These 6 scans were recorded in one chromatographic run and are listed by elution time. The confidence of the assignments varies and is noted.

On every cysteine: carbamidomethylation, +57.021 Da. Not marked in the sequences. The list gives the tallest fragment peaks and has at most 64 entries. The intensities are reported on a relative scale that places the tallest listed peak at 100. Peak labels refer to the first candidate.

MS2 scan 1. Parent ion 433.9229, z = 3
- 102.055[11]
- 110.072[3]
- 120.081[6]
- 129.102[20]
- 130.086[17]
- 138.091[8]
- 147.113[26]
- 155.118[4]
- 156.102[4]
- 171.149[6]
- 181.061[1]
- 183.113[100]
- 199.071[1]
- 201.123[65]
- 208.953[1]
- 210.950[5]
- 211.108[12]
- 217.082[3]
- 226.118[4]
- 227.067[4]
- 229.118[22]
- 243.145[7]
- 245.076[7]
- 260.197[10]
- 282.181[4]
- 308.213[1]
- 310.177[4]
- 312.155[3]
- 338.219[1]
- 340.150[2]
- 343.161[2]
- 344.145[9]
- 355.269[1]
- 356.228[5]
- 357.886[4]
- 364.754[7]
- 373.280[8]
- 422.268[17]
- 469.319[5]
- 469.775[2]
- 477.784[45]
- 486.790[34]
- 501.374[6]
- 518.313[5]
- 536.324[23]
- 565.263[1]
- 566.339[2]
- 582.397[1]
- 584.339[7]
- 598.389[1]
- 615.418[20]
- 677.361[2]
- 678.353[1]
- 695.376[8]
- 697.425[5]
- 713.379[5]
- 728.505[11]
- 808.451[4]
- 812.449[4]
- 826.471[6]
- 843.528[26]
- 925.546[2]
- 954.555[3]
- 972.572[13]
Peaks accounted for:
147.113 → y1 +K
260.197 → y2 +L
373.280 → y3 +L
501.374 → y4 +K
615.418 → y5 +N
308.213 → y5 2+
728.505 → y6 +I
364.754 → y6 2+
843.528 → y7 +D
422.268 → y7 2+
972.572 → y8 +E
486.790 → y8 2+
536.324 → y9 2+ +V
357.886 → y9 3+
229.118 → b2 +EV
129.102 → y1-H2O
130.086 → y1-NH3
355.269 → y3-H2O
598.389 → y5-NH3
954.555 → y8-H2O
477.784 → y8-H2O 2+
211.108 → b2-H2O
310.177 → b3-H2O
102.055 → a1
201.123 → a2
217.082 → int. ED-CO
227.067 → int. ED-H2O
243.145 → int. NK
245.076 → int. ED
343.161 → int. DIN
344.145 → int. VED
356.228 → int. INK
Match: EVVEDINKLLK
Estimated probability: 99%
Formula: C58H102N14O19 | Precursor error: +1.8 ppm | Protein match: BAG family molecular chaperone regulator 5 (BAG5, Q9UL15) | Measured neutral mass: 1298.747 Da

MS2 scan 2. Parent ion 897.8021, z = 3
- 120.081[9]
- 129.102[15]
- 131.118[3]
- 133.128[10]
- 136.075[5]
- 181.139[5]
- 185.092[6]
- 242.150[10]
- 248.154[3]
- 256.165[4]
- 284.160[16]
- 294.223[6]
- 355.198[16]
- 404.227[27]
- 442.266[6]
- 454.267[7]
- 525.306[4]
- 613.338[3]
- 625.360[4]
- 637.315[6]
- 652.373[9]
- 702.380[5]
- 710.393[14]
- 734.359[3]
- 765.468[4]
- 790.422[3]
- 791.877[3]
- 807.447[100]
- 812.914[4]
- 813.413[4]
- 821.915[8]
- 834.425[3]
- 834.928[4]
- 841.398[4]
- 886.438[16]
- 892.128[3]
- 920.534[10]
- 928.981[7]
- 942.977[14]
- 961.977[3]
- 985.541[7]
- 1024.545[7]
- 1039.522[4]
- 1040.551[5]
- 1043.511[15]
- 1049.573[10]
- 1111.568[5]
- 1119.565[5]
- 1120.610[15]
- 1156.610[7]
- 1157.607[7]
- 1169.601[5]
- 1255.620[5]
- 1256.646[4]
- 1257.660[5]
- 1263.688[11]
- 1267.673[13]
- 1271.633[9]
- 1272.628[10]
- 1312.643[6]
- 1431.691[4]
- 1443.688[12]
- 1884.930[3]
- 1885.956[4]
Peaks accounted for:
613.338 → y7
710.393 → y8 +P
807.447 → y9 +P
404.227 → y9 2+
920.534 → y10 +L
1049.573 → y11 +E
1120.610 → y12 +A
834.425 → y18 2+
1119.565 → y23 2+
185.092 → b2 +(ac)-AA
284.160 → b3 +V
355.198 → b4 +A
454.267 → b5 +V
525.306 → b6 +A
1024.545 → b10
1111.568 → b11 +S
1255.620 → b13 +GS
1312.643 → b14 +G
1443.688 → b15 +M
821.915 → b17 2+ +KA
886.438 → b18 2+ +E
1884.930 → b19 +L
942.977 → b19 2+
790.422 → y9-NH3
812.914 → b17-H2O 2+
813.413 → b17-NH3 2+
256.165 → a3
892.128 → p-NH3 3+
242.150 → int. AVA
442.266 → int. KAEL
834.928 → y18 2+ iso1
Match: (ac)-AAVAVAVREDSGSGMKAELPPGPGAVGR
Estimated probability: 99%
Formula: C114H191N35O38S | Precursor error: +1.3 ppm | Protein match: Translation initiation factor eIF2B subunit delta (EIF2B4, Q9UI10) | Measured neutral mass: 2690.384 Da

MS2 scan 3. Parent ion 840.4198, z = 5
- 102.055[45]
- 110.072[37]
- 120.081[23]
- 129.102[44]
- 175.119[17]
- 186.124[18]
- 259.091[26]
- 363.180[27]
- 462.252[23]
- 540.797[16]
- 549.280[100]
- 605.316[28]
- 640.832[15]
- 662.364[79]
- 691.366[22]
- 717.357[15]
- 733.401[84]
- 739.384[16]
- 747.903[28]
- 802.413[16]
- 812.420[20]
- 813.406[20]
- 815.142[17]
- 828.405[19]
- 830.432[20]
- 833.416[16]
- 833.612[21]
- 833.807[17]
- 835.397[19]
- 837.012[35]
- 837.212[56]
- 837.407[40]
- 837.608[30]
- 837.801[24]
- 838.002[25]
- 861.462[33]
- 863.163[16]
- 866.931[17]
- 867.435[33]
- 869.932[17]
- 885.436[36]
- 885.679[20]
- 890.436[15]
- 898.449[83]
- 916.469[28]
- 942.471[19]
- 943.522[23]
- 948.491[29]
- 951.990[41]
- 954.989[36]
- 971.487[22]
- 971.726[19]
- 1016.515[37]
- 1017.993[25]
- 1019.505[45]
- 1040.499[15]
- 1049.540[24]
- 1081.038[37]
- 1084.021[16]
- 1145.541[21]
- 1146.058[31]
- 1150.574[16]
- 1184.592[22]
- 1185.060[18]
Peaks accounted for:
175.119 → y1 +R
363.180 → y3 +GM
462.252 → y4 +V
549.280 → y5 +S
662.364 → y6 +I
733.401 → y7 +A
861.462 → y8 +Q
948.491 → y9 +S
1049.540 → y10 +T
1150.574 → y11 +T
802.413 → y15 2+
866.931 → y16 2+ +E
916.469 → y17 2+ +V
951.990 → y18 2+ +A
1016.515 → y19 2+ +E
1081.038 → y20 2+ +E
1145.541 → y21 2+ +E
717.357 → b7
830.432 → b8 +L
943.522 → b9 +I
540.797 → b10 2+ +H
605.316 → b11 2+ +E
640.832 → b12 2+ +A
691.366 → b13 2+ +T
747.903 → b14 2+ +L
812.420 → b15 2+ +E
869.932 → b16 2+ +D
898.449 → b17 2+ +G
954.989 → b18 2+ +L
1019.505 → b19 2+ +E
1084.021 → b20 2+ +E
813.406 → b8-NH3
739.384 → b14-NH3 2+
837.012 → p-NH3 5+
186.124 → int. GK
259.091 → int. EE
102.055 → imm E
110.072 → imm H
837.212 → p-NH3 5+ iso1
837.407 → p-NH3 5+ iso2
837.608 → p-NH3 5+ iso3
867.435 → y16 2+ iso1
Match: MGKDATLLIHEATLEDGLEEEAVEKTHSTTSQAISVGMR
Estimated probability: 99%
Formula: C176H293N49O65S2 | Precursor error: +1.3 ppm | Protein match: Zinc phosphodiesterase ELAC protein 2 (ELAC2, Q9BQ52) | Measured neutral mass: 4197.063 Da

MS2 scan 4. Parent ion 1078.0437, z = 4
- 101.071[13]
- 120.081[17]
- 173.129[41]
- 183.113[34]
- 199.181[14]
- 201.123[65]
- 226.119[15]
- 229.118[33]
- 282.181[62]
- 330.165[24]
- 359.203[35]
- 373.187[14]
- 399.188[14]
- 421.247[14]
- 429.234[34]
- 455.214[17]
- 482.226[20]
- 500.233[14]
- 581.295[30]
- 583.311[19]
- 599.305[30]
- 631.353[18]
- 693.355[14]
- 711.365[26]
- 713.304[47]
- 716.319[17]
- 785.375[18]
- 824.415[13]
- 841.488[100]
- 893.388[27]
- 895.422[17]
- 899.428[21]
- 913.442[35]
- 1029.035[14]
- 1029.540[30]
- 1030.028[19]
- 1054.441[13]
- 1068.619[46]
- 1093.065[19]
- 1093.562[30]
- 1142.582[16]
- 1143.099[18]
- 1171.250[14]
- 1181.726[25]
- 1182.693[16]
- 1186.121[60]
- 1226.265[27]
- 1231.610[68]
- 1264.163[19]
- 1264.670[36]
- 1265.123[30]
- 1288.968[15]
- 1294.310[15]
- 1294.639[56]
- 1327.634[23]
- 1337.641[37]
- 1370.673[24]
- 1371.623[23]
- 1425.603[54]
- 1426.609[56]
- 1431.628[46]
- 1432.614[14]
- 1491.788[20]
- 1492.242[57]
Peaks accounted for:
359.203 → y3 +PSR
631.353 → y6 +GSK
841.488 → y8 +PI
421.247 → y8 2+
1068.619 → y10 +NL
1029.035 → y18 2+
1093.065 → y19 2+ +Q
1186.121 → y21 2+ +SV
1264.163 → y23 2+ +GV
1231.610 → y33 3+
1294.310 → y35 3+ +ST
201.123 → b2 +VT
429.234 → b4 +VE
183.113 → b2-H2O
282.181 → b3-H2O
599.305 → b6-H2O
173.129 → a2
330.165 → int. TVE
455.214 → int. PDLE
583.311 → int. PDLEK
711.365 → int. PDLEKQ
101.071 → imm Q
120.081 → imm F
1029.540 → y18 2+ iso1
1093.562 → y19 2+ iso1
1264.670 → y23 2+ iso1
1294.639 → y35 3+ iso1
Match: VTVESTPDLEKQPNEN(deam)GVSVQNENFEEIINLPIGSKPSR
Estimated probability: 65%
Other possibilities: VTVESTPDLEKQPN(deam)ENGVSVQNENFEEIINLPIGSKPSR [15%]; VTVESTPDLEKQ(deam)PNENGVSVQNENFEEIINLPIGSKPSR [10%]
Protein match: Ensconsin (MAP7, Q14244) | Measured neutral mass: 4308.146 Da

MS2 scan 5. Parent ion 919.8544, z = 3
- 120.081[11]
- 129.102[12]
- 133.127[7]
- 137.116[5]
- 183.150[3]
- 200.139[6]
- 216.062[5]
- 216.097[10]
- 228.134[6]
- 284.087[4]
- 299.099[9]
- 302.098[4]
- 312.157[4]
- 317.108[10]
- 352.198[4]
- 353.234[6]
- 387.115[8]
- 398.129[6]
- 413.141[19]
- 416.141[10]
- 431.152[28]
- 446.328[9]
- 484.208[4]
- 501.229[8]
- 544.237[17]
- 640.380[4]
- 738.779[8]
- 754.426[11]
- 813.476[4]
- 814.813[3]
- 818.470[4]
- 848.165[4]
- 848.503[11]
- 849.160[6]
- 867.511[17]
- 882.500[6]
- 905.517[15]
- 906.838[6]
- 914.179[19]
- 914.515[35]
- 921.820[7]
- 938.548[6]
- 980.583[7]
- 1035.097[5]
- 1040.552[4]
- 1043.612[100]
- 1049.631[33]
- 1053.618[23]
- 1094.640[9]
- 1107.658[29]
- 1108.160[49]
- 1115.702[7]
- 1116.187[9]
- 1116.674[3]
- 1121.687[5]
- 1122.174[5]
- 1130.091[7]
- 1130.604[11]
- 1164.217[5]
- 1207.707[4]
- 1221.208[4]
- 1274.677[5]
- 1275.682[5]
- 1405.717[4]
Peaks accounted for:
938.548 → y17 2+
1043.612 → y19 2+ +PI
1107.658 → y20 2+ +K
1164.217 → y21 2+ +I
1221.208 → y22 2+ +N
848.165 → y23 3+ +T
216.062 → b2 +(carb)-GD
317.108 → b3 +T
431.152 → b4 +N
544.237 → b5 +I
1094.640 → b20 2+
352.198 → y3-NH3
1035.097 → y19-NH3 2+
299.099 → b3-H2O
413.141 → b4-H2O
914.179 → p-NH3 3+
848.503 → y23 3+ iso1
914.515 → p-NH3 3+ iso1
1108.160 → y20 2+ iso1
Match: (carb)-GDTNIKPILQVINIRPITTGNSPPR
Estimated probability: 90%
Formula: C120H205N37O37 | Precursor error: +4.2 ppm | Protein match: Replication protein A 70 kDa DNA-binding subunit (RPA1, P27694) | Measured neutral mass: 2756.541 Da

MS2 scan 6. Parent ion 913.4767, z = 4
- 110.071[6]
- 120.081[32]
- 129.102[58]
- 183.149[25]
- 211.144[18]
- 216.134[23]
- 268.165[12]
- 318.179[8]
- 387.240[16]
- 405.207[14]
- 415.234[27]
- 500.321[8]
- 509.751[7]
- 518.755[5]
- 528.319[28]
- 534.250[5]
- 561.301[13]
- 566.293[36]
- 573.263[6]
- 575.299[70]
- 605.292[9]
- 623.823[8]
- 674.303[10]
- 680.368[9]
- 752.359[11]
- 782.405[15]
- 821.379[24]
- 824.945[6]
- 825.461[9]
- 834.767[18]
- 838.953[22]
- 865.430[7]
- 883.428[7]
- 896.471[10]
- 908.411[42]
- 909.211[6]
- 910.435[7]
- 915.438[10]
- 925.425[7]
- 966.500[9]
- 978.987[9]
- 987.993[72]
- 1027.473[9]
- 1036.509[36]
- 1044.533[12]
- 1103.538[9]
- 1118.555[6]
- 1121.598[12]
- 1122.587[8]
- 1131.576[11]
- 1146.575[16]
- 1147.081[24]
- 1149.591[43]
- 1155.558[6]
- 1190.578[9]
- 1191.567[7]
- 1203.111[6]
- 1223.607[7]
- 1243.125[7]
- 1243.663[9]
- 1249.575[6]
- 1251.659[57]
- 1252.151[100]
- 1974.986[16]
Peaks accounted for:
318.179 → y3 +GNK
405.207 → y4 +S
534.250 → y5 +E
605.292 → y6 +A
752.359 → y7 +F
865.430 → y8 +L
966.500 → y9 +T
1103.538 → y10 +H
1190.578 → y11 +S
1974.986 → y19
987.993 → y19 2+
1044.533 → y20 2+ +I
1146.575 → y22 2+ +GF
1203.111 → y23 2+ +I
1251.659 → y24 2+ +P
834.767 → y24 3+
573.263 → b5
674.303 → b6 +T
821.379 → b7 +F
908.411 → b8 +S
1036.509 → b9 +K
518.755 → b9 2+
1149.591 → b10 +I
575.299 → b10 2+
623.823 → b11 2+ +P
680.368 → b12 2+ +I
782.405 → b14 2+ +GF
838.953 → b15 2+ +I
129.102 → y1-H2O
978.987 → y19-H2O 2+
1243.125 → y24-NH3 2+
509.751 → b9-H2O 2+
1131.576 → b10-H2O
566.293 → b10-H2O 2+
1122.587 → b21-NH3 2+
1121.598 → a10
909.211 → p-NH3 4+
183.149 → int. IP-CO
211.144 → int. IP
216.134 → int. SK
268.165 → int. PIG
415.234 → int. PIGF
528.319 → int. PIGFI
110.071 → imm H
120.081 → imm F
1147.081 → y22 2+ iso1
1252.151 → y24 2+ iso1
Match: RTDEATFSKIPIGFIPLGETSSLSHTLFAESGNK
Estimated probability: 99%
Formula: C163H256N42O53 | Precursor error: +4.1 ppm | Protein match: Acylglycerol kinase, mitochondrial (AGK, Q53H12) | Measured neutral mass: 3649.878 Da

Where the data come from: The biological material was derived from Homo sapiens. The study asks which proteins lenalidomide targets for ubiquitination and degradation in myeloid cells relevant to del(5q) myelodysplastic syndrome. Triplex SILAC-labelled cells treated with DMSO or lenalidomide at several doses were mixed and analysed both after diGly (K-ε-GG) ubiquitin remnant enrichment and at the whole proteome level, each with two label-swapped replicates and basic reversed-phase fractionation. The sample: extract: whole proteome; method: triplex SILAC (light/medium/heavy), basic reversed-phase fractionation, Q Exactive; silac mix: light DMSO, medium lenalidomide 1 uM, heavy lenalidomide 10 uM; fraction: 05. The digest was prepared with trypsin. MS/MS fragmentation: HCD.